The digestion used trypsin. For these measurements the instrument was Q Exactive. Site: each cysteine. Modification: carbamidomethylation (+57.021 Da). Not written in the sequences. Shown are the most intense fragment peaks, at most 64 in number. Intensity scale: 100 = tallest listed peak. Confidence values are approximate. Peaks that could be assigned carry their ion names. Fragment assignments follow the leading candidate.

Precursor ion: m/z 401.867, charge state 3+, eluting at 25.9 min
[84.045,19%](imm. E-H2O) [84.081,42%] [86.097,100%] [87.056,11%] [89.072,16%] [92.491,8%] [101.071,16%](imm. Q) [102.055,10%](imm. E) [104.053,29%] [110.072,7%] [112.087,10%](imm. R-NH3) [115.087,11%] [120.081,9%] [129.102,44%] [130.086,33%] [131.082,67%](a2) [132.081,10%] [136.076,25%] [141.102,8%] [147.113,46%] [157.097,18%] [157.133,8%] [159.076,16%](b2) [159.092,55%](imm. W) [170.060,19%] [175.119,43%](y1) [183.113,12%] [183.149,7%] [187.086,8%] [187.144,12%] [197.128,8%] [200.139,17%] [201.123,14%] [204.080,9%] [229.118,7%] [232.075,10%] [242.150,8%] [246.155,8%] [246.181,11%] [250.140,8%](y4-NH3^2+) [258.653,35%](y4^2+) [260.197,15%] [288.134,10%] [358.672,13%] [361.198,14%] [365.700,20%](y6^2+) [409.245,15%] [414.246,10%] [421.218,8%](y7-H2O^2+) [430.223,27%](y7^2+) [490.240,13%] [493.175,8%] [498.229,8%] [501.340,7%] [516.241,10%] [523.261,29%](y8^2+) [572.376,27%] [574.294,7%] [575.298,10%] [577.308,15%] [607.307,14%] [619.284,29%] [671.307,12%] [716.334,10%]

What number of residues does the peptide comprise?
It has 10 residues.

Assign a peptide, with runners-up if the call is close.
- SAWEVDQGRR (0.99)